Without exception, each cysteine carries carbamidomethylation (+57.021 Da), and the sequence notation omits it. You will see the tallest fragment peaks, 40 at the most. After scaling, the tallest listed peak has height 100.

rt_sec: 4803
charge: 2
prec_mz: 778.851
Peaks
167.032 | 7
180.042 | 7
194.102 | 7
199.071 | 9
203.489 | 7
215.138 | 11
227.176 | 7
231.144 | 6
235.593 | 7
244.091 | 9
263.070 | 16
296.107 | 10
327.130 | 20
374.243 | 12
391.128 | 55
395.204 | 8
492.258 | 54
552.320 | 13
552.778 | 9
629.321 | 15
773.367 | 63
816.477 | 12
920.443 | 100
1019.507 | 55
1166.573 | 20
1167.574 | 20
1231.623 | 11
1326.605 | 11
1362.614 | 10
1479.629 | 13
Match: M(ox)DQFVFGSHPYGR
ID confidence: near certain
Not ruled out: -
Modifications: oxidation on M1
Formula: C70H97N19O20S
Matched intensity: 73%
Bond coverage: 8 of 12
Source protein: Peptidase, M16 family (Bd1078, Q6MNZ4)
Residues: 189-201
Protein's organism: Bdellovibrio bacteriovorus
Interpreted peaks: 395.204: y3+ | 492.258: y4+ | 629.321: y5+ | 773.367: y7+ | 920.443: y8+ | 1019.507: y9+ | 1166.573: y10+ | 263.070: b2+ | 391.128: b3+ | 199.071: b2-CH4SO+ | 327.130: b3-CH4SO+ | 244.091: internal-DQ | 1167.574: y10+ isotope

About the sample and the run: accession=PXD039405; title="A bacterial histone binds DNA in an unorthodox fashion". The sample: organism: Bdellovibrio bacteriovorus; material: cells; extract: whole cell extract; method: Q Exactive, HCD, 120 min gradient. The protease here was trypsin. Dissociation method: HCD.